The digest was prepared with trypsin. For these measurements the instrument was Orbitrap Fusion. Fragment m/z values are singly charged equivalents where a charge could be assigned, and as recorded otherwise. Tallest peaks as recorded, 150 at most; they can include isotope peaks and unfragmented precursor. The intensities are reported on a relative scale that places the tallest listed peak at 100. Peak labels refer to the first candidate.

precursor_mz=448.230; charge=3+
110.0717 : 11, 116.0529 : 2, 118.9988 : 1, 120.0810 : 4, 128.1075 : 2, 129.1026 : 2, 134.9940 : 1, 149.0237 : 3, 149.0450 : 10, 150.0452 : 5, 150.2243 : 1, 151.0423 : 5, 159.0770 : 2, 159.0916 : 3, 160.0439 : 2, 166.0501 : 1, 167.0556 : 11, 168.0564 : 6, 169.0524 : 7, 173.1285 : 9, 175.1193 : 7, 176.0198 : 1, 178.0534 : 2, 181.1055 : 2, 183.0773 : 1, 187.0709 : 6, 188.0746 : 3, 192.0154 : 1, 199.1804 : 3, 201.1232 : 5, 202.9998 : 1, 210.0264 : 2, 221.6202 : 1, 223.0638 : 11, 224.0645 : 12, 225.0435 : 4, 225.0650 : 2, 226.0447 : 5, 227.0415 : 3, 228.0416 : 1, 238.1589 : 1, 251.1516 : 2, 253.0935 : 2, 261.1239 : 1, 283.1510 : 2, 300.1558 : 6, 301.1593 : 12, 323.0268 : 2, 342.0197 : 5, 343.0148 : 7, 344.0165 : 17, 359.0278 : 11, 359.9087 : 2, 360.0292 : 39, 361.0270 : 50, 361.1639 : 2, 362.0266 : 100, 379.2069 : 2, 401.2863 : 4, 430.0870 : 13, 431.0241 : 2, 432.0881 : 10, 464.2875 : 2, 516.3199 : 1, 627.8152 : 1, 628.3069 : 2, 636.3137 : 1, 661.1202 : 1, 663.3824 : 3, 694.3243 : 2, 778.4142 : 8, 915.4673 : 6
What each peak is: 175.1193 y1, 401.2863 y3, 516.3199 y4, 663.3824 y5, 778.4142 y6, 915.4673 y7, 636.3137 y10 2+, 627.8152 y10-NH3 2+, 183.0773 b2-NH3, 110.0717 imm(H), 120.0810 imm(F)
Peptide: AQDIHDFDLLR (highly likely)
Formula: C59H91N17O19 | Calculated monoisotopic mass: 1341.6677 Da | Bonds covered: 7 of 10 | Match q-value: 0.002 | Observed mass: 1341.668 Da